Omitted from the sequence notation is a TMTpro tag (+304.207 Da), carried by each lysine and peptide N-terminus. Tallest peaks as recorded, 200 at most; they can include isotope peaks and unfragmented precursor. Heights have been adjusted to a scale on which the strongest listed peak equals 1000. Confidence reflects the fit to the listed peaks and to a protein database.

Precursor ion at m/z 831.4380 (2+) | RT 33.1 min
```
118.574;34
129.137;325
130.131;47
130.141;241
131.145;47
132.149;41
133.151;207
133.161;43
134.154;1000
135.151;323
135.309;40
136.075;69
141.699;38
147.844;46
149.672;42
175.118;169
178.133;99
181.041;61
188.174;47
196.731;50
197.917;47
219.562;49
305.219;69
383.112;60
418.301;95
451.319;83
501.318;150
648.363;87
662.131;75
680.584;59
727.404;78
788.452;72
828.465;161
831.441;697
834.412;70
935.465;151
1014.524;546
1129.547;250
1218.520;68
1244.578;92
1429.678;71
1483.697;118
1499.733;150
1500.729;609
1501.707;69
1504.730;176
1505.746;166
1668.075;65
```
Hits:
1. IDDGETPEAAALR: very strong
Modified residues: only the fixed ones
Bond coverage: 7 of 12
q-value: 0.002
Protein: ADP-sugar pyrophosphatase (NUDT5, Q9UKK9)
Protein's organism: Homo sapiens
Neutral mass: 1660.861 Da
Stretches of unproven order: G4-E5, P7-E8, A9-L12
Annotated peaks: [(129.14, "reporter"), (130.13, "reporter"), (130.14, "reporter"), (131.15, "reporter"), (132.15, "reporter"), (133.15, "reporter"), (134.15, "reporter"), (135.15, "reporter"), (175.12, "y1"), (418.30, "b1"), (501.32, "y5"), (648.36, "b3"), (727.40, "y7"), (828.47, "y8"), (831.44, "parent++"), (834.41, "b5"), (935.47, "b6"), (1014.52, "y10"), (1129.55, "y11"), (1244.58, "y12")]

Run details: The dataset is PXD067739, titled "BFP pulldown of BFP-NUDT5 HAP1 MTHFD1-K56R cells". The sample was prepared from Homo sapiens. The study looks for proteins that interact with NUDT5 by pulling down BFP-tagged NUDT5 from HAP1 cells carrying the MTHFD1 K56R mutation. Cells were grown in full IMDM, IMDM with dialysed FBS, or dialysed medium with adenosine; a catalytically inactive NUDT5 E112Q variant was also tested, and NUDT5 knockout cells served as control. Samples were in duplicate and multiplexed with TMT. Sample details: strain: HAP1; material: cells; genotype: MTHFD1 K56R; extract: BFP pulldown. enzyme=trypsin. The mass spectrometer used was Orbitrap Fusion Lumos, with HCD as the fragmentation method.